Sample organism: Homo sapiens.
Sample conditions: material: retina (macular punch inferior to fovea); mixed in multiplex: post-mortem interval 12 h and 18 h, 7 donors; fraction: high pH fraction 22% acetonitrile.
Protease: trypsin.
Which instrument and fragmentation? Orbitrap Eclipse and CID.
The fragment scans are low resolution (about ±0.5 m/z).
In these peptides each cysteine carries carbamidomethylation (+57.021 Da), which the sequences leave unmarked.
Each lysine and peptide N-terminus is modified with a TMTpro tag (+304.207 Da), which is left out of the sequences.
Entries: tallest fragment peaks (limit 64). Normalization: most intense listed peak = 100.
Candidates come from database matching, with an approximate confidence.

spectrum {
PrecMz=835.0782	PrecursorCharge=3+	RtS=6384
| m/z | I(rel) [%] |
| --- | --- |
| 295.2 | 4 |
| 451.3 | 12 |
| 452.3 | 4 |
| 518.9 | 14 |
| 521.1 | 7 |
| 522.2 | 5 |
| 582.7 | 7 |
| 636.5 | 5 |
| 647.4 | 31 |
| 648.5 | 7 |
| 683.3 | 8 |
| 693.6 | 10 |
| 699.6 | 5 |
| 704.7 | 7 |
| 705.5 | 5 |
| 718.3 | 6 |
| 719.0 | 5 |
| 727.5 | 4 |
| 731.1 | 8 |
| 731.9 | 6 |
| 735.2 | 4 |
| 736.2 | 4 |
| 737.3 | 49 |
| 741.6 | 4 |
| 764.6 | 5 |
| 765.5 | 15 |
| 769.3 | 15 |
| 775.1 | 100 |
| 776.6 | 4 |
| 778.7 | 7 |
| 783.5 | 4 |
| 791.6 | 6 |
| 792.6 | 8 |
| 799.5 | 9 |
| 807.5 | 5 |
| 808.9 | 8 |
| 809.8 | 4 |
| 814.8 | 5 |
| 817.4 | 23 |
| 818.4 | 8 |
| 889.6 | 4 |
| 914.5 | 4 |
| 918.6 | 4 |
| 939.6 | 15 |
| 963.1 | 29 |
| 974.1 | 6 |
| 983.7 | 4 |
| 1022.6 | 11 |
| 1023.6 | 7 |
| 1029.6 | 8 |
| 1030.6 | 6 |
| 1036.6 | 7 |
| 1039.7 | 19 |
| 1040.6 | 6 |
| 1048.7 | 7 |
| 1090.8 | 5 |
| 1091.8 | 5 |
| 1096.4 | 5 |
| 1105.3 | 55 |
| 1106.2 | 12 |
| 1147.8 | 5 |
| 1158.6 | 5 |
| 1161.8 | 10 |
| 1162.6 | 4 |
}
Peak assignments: y2 at 295.2 | b6²⁺ at 518.9 | b8²⁺ at 647.4 | b5 at 889.6 | b13²⁺ at 939.6 | b6 at 1036.6 | b15-H2O²⁺ at 1039.7 | b16²⁺ at 1105.3 | b17²⁺ at 1161.8
Plausible peptides: {"NLQDNFQEDPIQMSMIIY": "60%", "other": "40%"}